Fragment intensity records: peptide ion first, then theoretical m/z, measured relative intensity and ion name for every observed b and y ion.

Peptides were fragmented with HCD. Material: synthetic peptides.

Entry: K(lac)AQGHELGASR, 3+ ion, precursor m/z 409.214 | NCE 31
175.1190  100.0 (y(1)); 262.1510  43.6 (y(2)); 297.6534  23.6 (b(5)^2); 333.1881  16.7 (y(3)); 362.1747  41.0 (b(6)^2)
385.2012  36.3 (y(7)^2); 390.2096  88.2 (y(4)); 413.7119  28.1 (y(8)^2); 457.2405  5.7 (b(4)); 477.7412  26.3 (y(9)^2)
503.2936  63.5 (y(5)); 513.2598  76.0 (y(10)^2); 594.2994  14.9 (b(5)); 632.3362  47.1 (y(6)); 723.3420  1.6 (b(6))
769.3951  1.2 (y(7)); 826.4166  12.1 (y(8))

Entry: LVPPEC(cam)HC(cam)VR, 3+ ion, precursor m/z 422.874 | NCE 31
175.1190  28.6 (y(1)); 213.1598  13.8 (b(2)); 274.1874  3.1 (y(2)); 310.2125  0.5 (b(3)); 417.2024  5.3 (b(7)^2)
430.6787  1.9 (y(6)^2); 434.2180  6.0 (y(3)); 479.2051  48.4 (y(7)^2); 527.7315  100.0 (y(8)^2); 571.2769  4.0 (y(4))
577.2657  0.2 (y(9)^2); 731.3076  7.8 (y(5)); 860.3502  4.0 (y(6)); 957.4030  10.5 (y(7))

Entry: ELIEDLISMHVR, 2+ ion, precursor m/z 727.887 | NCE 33
175.1190  20.6 (y(1)); 243.1339  100.0 (b(2)); 356.2180  33.2 (b(3)); 485.2606  14.1 (b(4)); 600.2875  58.0 (b(5))
713.3716  16.7 (b(6)); 970.5139  8.8 (y(8))

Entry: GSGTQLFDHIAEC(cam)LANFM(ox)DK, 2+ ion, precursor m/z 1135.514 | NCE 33
147.1128  66.9 (y(1)); 262.1397  63.7 (y(2)); 303.1299  13.4 (b(4)); 409.1751  64.3 (y(3)); 431.1885  18.5 (b(5))
544.2725  20.2 (b(6)); 556.2436  59.0 (y(4)); 670.2865  38.3 (y(5)); 691.3409  10.4 (b(7)); 741.3236  33.1 (y(6))
800.8749  9.0 (b(15)^2); 806.3679  20.5 (b(8)); 943.4268  100.0 (b(9)); 1056.5109  89.1 (b(10)); 1127.5480  64.8 (b(11))
1256.5906  35.1 (b(12))

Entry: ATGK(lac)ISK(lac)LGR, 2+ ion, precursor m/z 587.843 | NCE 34
173.0921  13.7 (b(2)); 175.1190  13.2 (y(1)); 230.1135  0.7 (b(3)); 232.1404  14.7 (y(2)); 272.1605  0.8 (b(5)^2)
345.2245  14.0 (y(3)); 373.2320  0.9 (y(6)^2); 430.2296  12.1 (b(4)); 472.2766  1.3 (b(8)^2); 473.2900  3.6 (y(7)^2)
501.8008  1.1 (y(8)^2); 543.3137  2.5 (b(5)); 545.3406  13.3 (y(4)); 552.3246  1.0 (y(9)^2); 632.3726  100.0 (y(5))
745.4567  96.4 (y(6)); 945.5728  9.5 (y(7)); 1002.5942  48.0 (y(8)); 1103.6418  1.2 (y(9))

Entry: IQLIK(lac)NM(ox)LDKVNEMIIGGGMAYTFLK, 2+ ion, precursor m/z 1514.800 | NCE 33
147.1128  11.3 (y(1)); 242.1499  100.0 (b(2)); 260.1969  17.0 (y(2)); 355.2340  70.1 (b(3)); 407.2653  23.3 (y(3))
508.3130  40.9 (y(4)); 1044.5183  48.1 (y(10)); 1157.6023  32.4 (y(11)); 1157.6234  32.4 (b(9))

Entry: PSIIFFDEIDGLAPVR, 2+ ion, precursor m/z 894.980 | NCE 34
175.1190  19.1 (y(1)); 185.0921  68.0 (b(2)); 274.1874  4.5 (y(2)); 298.1761  81.4 (b(3)); 371.2401  19.3 (y(3))
411.2602  18.6 (b(4)); 442.2773  13.4 (y(4)); 555.3613  2.4 (y(5)); 558.3286  4.6 (b(5)); 612.3828  100.0 (y(6))
727.4097  17.2 (y(7)); 820.4240  1.6 (b(7)); 840.4938  16.8 (y(8)); 949.4666  1.1 (b(8)); 969.5364  33.2 (y(9))
1084.5634  40.7 (y(10)); 1231.6317  65.7 (y(11)); 1378.7002  87.6 (y(12)); 1491.7842  29.5 (y(13)); 1604.8683  4.2 (y(14))
1691.9003  5.4 (y(15))

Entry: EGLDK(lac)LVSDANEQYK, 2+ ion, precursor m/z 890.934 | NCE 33
147.1128  21.3 (y(1)); 187.0713  13.9 (b(2)); 310.1761  12.8 (y(2)); 438.2347  13.4 (y(3)); 567.2773  8.9 (y(4))
615.2985  11.2 (b(5)); 728.3825  6.5 (b(6)); 752.3574  29.9 (y(6)); 867.3843  20.6 (y(7)); 954.4163  100.0 (y(8))
1053.4847  98.5 (y(9)); 1166.5688  57.3 (y(10)); 1366.6849  8.8 (y(11))

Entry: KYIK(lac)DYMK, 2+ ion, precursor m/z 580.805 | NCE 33
147.1128  100.0 (y(1)); 278.1533  23.8 (y(2)); 292.1656  23.1 (b(2)); 435.2255  11.7 (y(6)^2); 441.2166  48.7 (y(3))
556.2435  31.9 (y(4)); 605.3657  11.6 (b(4)); 720.3926  12.3 (b(5)); 756.3597  47.5 (y(5)); 869.4437  45.8 (y(6))
883.4560  21.4 (b(6)); 1032.5071  21.0 (y(7))

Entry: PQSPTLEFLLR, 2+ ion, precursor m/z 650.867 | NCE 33
175.1190  38.6 (y(1)); 226.1186  59.9 (b(2)); 288.2030  7.2 (y(2)); 313.1506  30.7 (b(3)); 339.2027  3.2 (y(5)^2)
401.2871  2.7 (y(3)); 494.7949  4.1 (y(8)^2); 548.3555  12.5 (y(4)); 677.3981  12.3 (y(5)); 790.4822  7.8 (y(6))
891.5298  8.5 (y(7)); 988.5826  84.1 (y(8)); 1075.6146  100.0 (y(9)); 1203.6732  16.6 (y(10))

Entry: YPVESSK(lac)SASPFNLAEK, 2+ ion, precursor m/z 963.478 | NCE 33
147.1128  62.9 (y(1)); 261.1234  100.0 (b(2)); 276.1554  22.8 (y(2)); 347.1925  40.3 (y(3)); 360.1918  31.7 (b(3))
460.2766  28.1 (y(4)); 489.2344  44.3 (b(4)); 574.3195  35.1 (y(5)); 576.2664  11.9 (b(5)); 818.4407  88.6 (y(7))
881.9465  13.9 (y(16)^2); 905.4727  70.3 (y(8)); 976.5098  34.7 (y(9)); 1063.5419  94.8 (y(10)); 1108.5157  20.4 (b(10))
1263.6580  27.8 (y(11)); 1350.6899  34.5 (y(12)); 1437.7220  67.6 (y(13)); 1566.7646  41.8 (y(14)); 1665.8330  16.8 (y(15))